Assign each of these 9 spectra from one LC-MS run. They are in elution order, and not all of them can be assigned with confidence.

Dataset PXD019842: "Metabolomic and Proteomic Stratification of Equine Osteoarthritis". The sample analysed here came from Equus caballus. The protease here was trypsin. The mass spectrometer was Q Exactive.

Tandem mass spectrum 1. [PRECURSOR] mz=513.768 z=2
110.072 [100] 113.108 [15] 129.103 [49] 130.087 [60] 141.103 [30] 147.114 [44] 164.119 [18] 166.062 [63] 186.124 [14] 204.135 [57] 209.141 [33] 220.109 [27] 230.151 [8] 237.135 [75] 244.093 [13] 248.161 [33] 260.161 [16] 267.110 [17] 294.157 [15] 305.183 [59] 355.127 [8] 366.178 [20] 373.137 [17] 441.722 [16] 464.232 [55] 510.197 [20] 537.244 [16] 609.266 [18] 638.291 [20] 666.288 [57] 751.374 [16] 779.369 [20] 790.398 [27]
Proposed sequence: VHENE[Carbamidomethyl]ITK, low, 55% / VHE[Carbamidomethyl]NEITK, very low, 15% / something else, very low, 30%
Ion assignments for the leading candidate:
110.072 [100](immonium H) 113.108 [15](?) 129.103 [49](y1-H2O) 130.087 [60](y1-NH3) 141.103 [30](?) 147.114 [44](y1) 164.119 [18](?) 166.062 [63](?) 186.124 [14](?) 204.135 [57](?) 209.141 [33](a2) 220.109 [27](?) 230.151 [8](y2-H2O) 237.135 [75](b2) 244.093 [13](internal-EN) 248.161 [33](y2) 260.161 [16](?) 267.110 [17](internal-HE) 294.157 [15](?) 305.183 [59](?) 355.127 [8](?) 366.178 [20](b3) 373.137 [17](?) 441.722 [16](?) 464.232 [55](y7++) 510.197 [20](?) 537.244 [16](?) 609.266 [18](?) 638.291 [20](a5) 666.288 [57](b5) 751.374 [16](a6) 779.369 [20](b6) 790.398 [27](y6)

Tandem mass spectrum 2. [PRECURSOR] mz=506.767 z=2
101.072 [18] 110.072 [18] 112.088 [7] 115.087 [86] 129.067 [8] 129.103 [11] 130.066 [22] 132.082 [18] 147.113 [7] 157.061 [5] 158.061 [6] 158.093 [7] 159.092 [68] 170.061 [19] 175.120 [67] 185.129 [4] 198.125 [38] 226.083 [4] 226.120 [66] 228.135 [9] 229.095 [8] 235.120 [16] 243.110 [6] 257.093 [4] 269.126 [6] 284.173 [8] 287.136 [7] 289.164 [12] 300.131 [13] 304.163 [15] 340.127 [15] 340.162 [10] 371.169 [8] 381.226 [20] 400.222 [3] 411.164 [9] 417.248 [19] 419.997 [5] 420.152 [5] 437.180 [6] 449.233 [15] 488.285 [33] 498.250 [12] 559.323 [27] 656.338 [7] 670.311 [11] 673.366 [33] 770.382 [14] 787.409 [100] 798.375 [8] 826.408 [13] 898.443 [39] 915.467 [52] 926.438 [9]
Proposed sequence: PQNNAALER, high, 99%
Taxon: Equus caballus
Ion assignments:
101.072 [18](immonium Q) 110.072 [18](?) 112.088 [7](immonium R-NH3) 115.087 [86](?) 129.067 [8](?) 129.103 [11](?) 130.066 [22](?) 132.082 [18](?) 147.113 [7](?) 157.061 [5](?) 158.061 [6](?) 158.093 [7](y1-NH3) 159.092 [68](?) 170.061 [19](?) 175.120 [67](y1) 185.129 [4](internal-AL) 198.125 [38](a2) 226.083 [4](?) 226.120 [66](b2) 228.135 [9](?) 229.095 [8](internal-NN) 235.120 [16](?) 243.110 [6](internal-QN) 257.093 [4](?) 269.126 [6](?) 284.173 [8](?) 287.136 [7](y2-NH3) 289.164 [12](?) 300.131 [13](internal-NNA) 304.163 [15](y2) 340.127 [15](?) 340.162 [10](b3) 371.169 [8](internal-NNAA) 381.226 [20](?) 400.222 [3](y3-NH3) 411.164 [9](?) 417.248 [19](y3) 419.997 [5](?) 420.152 [5](?) 437.180 [6](b4-NH3) 449.233 [15](y8-H2O++) 488.285 [33](y4) 498.250 [12](parent-NH3++) 559.323 [27](y5) 656.338 [7](y6-NH3) 670.311 [11](?) 673.366 [33](y6) 770.382 [14](y7-NH3) 787.409 [100](y7) 798.375 [8](?) 826.408 [13](?) 898.443 [39](y8-NH3) 915.467 [52](y8) 926.438 [9](?)

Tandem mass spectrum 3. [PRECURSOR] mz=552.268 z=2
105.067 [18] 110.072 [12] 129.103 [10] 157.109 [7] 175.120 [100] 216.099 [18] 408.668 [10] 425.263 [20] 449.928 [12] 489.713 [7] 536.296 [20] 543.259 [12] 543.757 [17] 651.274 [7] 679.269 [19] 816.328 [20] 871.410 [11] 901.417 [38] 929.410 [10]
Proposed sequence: SQTGPGEHLR with a sodium ion in place of a proton (+21.982 Da); the site is not settled, very low, 30% / something else, medium, 70%
Ion assignments:
105.067 [18](?) 110.072 [12](immonium H) 129.103 [10](?) 157.109 [7](y1-H2O) 175.120 [100](y1) 216.099 [18](b2) 408.668 [10](b8++) 425.263 [20](y3) 449.928 [12](?) 489.713 [7](?) 536.296 [20](?) 543.259 [12](parent-H2O++) 543.757 [17](parent-NH3++) 651.274 [7](a7) 679.269 [19](b7) 816.328 [20](b8) 871.410 [11](y8-NH3) 901.417 [38](a9) 929.410 [10](b9)

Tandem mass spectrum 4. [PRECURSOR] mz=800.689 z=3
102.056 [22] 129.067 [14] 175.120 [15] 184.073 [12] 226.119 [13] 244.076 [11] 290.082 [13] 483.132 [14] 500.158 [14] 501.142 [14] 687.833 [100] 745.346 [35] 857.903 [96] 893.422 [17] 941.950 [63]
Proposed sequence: EC[Carbamidomethyl]NNPAPQN[Deamidated]GGASC[Carbamidomethyl]PGREVQTR, fairly high, 90%
Taxon: Equus caballus
Ion assignments:
102.056 [22](a1) 129.067 [14](internal-GA) 175.120 [15](y1) 184.073 [12](?) 226.119 [13](internal-PQ) 244.076 [11](?) 290.082 [13](b2) 483.132 [14](?) 500.158 [14](b4-H2O) 501.142 [14](b4-NH3) 687.833 [100](y13++) 745.346 [35](y14++) 857.903 [96](y16++) 893.422 [17](y17++) 941.950 [63](y18++)

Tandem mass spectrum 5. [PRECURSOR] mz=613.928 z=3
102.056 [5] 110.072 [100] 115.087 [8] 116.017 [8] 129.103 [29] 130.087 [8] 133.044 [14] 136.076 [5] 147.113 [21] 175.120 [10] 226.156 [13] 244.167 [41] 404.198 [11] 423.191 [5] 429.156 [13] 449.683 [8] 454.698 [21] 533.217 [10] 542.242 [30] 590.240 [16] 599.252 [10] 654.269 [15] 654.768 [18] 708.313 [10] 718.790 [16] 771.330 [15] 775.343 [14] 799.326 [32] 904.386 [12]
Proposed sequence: C[Pyro-carbamidomethyl]ERLPC[Carbamidomethyl]HENQEC[Carbamidomethyl]PK, medium, 70% / something else, very low, 30%
Ion assignments:
102.056 [5](immonium E) 110.072 [100](immonium H) 115.087 [8](?) 116.017 [8](a1) 129.103 [29](y1-H2O) 130.087 [8](y1-NH3) 133.044 [14](immonium C(cam)) 136.076 [5](?) 147.113 [21](y1) 175.120 [10](?) 226.156 [13](y2-H2O) 244.167 [41](y2) 404.198 [11](y3) 423.191 [5](?) 429.156 [13](b3) 449.683 [8](?) 454.698 [21](?) 533.217 [10](b8++) 542.242 [30](b4) 590.240 [16](b9++) 599.252 [10](?) 654.269 [15](b10++) 654.768 [18](b10++ isotope) 708.313 [10](?) 718.790 [16](b11++) 771.330 [15](a6) 775.343 [14](y6) 799.326 [32](b6) 904.386 [12](y7)

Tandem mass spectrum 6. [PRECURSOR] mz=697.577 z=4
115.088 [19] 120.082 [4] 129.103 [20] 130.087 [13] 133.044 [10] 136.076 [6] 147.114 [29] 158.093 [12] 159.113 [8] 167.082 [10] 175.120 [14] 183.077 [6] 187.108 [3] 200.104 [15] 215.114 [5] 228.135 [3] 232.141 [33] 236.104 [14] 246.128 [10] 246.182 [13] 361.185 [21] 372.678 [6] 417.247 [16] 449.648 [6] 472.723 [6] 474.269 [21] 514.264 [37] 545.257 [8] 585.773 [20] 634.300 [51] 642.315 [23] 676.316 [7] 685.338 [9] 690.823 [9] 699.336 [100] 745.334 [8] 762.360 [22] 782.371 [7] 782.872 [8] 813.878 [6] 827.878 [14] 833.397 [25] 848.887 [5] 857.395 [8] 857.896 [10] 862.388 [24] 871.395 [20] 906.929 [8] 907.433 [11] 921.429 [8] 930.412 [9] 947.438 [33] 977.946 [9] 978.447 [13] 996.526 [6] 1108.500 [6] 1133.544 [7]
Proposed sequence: IERN[Deamidated]C[Carbamidomethyl]RNPELNPC[Carbamidomethyl]SVNAQC[Carbamidomethyl]IEGR, low, 55% / IERNC[Carbamidomethyl]RN[Deamidated]PELNPC[Carbamidomethyl]SVNAQC[Carbamidomethyl]IEGR, low, 40%
Taxon: Equus caballus
Ion assignments for the leading candidate:
115.088 [19](?) 120.082 [4](?) 129.103 [20](?) 130.087 [13](?) 133.044 [10](immonium C(cam)) 136.076 [6](?) 147.114 [29](?) 158.093 [12](y1-NH3) 159.113 [8](internal-SV-CO) 167.082 [10](?) 175.120 [14](y1) 183.077 [6](?) 187.108 [3](internal-SV) 200.104 [15](internal-AQ) 215.114 [5](y2-NH3) 228.135 [3](internal-LN) 232.141 [33](y2) 236.104 [14](?) 246.128 [10](?) 246.182 [13](?) 361.185 [21](y3) 372.678 [6](y6-H2O++) 417.247 [16](?) 449.648 [6](?) 472.723 [6](b7++) 474.269 [21](y4) 514.264 [37](b4) 545.257 [8](?) 585.773 [20](b9++) 634.300 [51](y5) 642.315 [23](b10++) 676.316 [7](?) 685.338 [9](?) 690.823 [9](b11-NH3++) 699.336 [100](b11++) 745.334 [8](y6-NH3) 762.360 [22](y6) 782.371 [7](?) 782.872 [8](?) 813.878 [6](?) 827.878 [14](b13++) 833.397 [25](y7) 848.887 [5](?) 857.395 [8](?) 857.896 [10](?) 862.388 [24](b14-H2O++) 871.395 [20](b14++) 906.929 [8](?) 907.433 [11](?) 921.429 [8](?) 930.412 [9](y8-NH3) 947.438 [33](y8) 977.946 [9](b16++) 978.447 [13](b16++ isotope) 996.526 [6](?) 1108.500 [6](?) 1133.544 [7](y10)

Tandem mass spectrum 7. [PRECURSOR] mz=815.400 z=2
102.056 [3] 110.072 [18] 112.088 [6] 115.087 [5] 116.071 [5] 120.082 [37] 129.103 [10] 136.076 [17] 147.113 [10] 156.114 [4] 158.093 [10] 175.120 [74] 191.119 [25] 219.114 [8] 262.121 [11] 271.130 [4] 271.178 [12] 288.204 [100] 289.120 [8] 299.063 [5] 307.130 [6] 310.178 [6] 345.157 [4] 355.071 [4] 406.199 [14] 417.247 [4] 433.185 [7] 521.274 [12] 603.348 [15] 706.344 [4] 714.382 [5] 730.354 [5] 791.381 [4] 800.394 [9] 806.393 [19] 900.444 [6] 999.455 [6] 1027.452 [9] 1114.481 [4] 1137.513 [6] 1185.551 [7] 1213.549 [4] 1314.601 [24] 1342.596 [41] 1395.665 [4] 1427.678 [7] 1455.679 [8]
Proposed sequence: AFSGLSQNAESVELR plus a sodium ion in place of a proton (+21.982 Da), site not determined, low, 40% / something else, low, 60%
Ion assignments:
102.056 [3](immonium E) 110.072 [18](?) 112.088 [6](immonium R-NH3) 115.087 [5](?) 116.071 [5](?) 120.082 [37](immonium F) 129.103 [10](?) 136.076 [17](?) 147.113 [10](?) 156.114 [4](?) 158.093 [10](y1-NH3) 175.120 [74](y1) 191.119 [25](a2) 219.114 [8](b2) 262.121 [11](?) 271.130 [4](?) 271.178 [12](y2-NH3) 288.204 [100](y2) 289.120 [8](?) 299.063 [5](?) 307.130 [6](?) 310.178 [6](?) 345.157 [4](b4-H2O) 355.071 [4](?) 406.199 [14](?) 417.247 [4](y3) 433.185 [7](?) 521.274 [12](?) 603.348 [15](y5) 706.344 [4](y13++) 714.382 [5](?) 730.354 [5](?) 791.381 [4](?) 800.394 [9](?) 806.393 [19](parent-H2O++) 900.444 [6](?) 999.455 [6](a10) 1027.452 [9](b10) 1114.481 [4](b11) 1137.513 [6](y10-NH3) 1185.551 [7](a12) 1213.549 [4](b12) 1314.601 [24](a13) 1342.596 [41](b13) 1395.665 [4](?) 1427.678 [7](a14) 1455.679 [8](b14)

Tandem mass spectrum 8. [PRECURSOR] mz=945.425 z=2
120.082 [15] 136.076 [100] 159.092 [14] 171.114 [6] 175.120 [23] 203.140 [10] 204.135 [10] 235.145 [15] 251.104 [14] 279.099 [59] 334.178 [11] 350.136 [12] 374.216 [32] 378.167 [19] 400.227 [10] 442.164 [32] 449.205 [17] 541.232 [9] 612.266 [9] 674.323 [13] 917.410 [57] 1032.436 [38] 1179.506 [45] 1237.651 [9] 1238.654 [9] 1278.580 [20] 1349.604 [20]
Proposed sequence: YDYVAVFN[Deamidated]GGEANDAQR, high, 99%
Taxon: Equus caballus
Ion assignments:
120.082 [15](immonium F) 136.076 [100](immonium Y) 159.092 [14](?) 171.114 [6](internal-VA) 175.120 [23](y1) 203.140 [10](?) 204.135 [10](?) 235.145 [15](?) 251.104 [14](a2) 279.099 [59](b2) 334.178 [11](internal-YVA) 350.136 [12](?) 374.216 [32](y3) 378.167 [19](internal-DYV) 400.227 [10](?) 442.164 [32](b3) 449.205 [17](internal-DYVA) 541.232 [9](b4) 612.266 [9](b5) 674.323 [13](y6) 917.410 [57](y9) 1032.436 [38](y10) 1179.506 [45](y11) 1237.651 [9](?) 1238.654 [9](?) 1278.580 [20](y12) 1349.604 [20](y13)

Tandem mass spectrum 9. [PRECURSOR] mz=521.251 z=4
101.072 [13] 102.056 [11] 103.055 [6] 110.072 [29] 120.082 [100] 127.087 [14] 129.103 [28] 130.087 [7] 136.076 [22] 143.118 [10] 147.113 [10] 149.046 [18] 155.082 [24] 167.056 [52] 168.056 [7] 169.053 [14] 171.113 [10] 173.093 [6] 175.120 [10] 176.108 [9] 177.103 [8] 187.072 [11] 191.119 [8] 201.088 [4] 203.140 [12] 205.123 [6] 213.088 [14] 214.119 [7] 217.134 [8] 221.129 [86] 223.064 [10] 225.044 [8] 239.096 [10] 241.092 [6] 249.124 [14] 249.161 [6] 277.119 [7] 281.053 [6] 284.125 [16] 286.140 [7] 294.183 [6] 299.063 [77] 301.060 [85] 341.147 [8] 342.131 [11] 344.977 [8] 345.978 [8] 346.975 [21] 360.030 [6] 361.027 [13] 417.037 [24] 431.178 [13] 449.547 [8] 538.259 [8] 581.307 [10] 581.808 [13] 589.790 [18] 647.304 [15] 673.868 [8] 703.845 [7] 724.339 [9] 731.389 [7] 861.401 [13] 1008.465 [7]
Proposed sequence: TFPGEGSLDGLFHRHPDEA, fairly high, 90%
Ion assignments:
101.072 [13](?) 102.056 [11](immonium E) 103.055 [6](?) 110.072 [29](immonium H) 120.082 [100](immonium F) 127.087 [14](?) 129.103 [28](?) 130.087 [7](?) 136.076 [22](?) 143.118 [10](?) 147.113 [10](?) 149.046 [18](?) 155.082 [24](?) 167.056 [52](?) 168.056 [7](?) 169.053 [14](?) 171.113 [10](?) 173.093 [6](?) 175.120 [10](?) 176.108 [9](?) 177.103 [8](?) 187.072 [11](?) 191.119 [8](?) 201.088 [4](y2-H2O) 203.140 [12](?) 205.123 [6](?) 213.088 [14](?) 214.119 [7](?) 217.134 [8](?) 221.129 [86](a2) 223.064 [10](?) 225.044 [8](?) 239.096 [10](?) 241.092 [6](?) 249.124 [14](b2) 249.161 [6](?) 277.119 [7](?) 281.053 [6](?) 284.125 [16](internal-PGE) 286.140 [7](internal-LDG) 294.183 [6](?) 299.063 [77](?) 301.060 [85](?) 341.147 [8](internal-PGEG) 342.131 [11](internal-PDE) 344.977 [8](?) 345.978 [8](?) 346.975 [21](?) 360.030 [6](?) 361.027 [13](?) 417.037 [24](?) 431.178 [13](y4) 449.547 [8](?) 538.259 [8](?) 581.307 [10](?) 581.808 [13](?) 589.790 [18](y10++) 647.304 [15](y11++) 673.868 [8](?) 703.845 [7](y12++) 724.339 [9](y6) 731.389 [7](?) 861.401 [13](y7) 1008.465 [7](y8)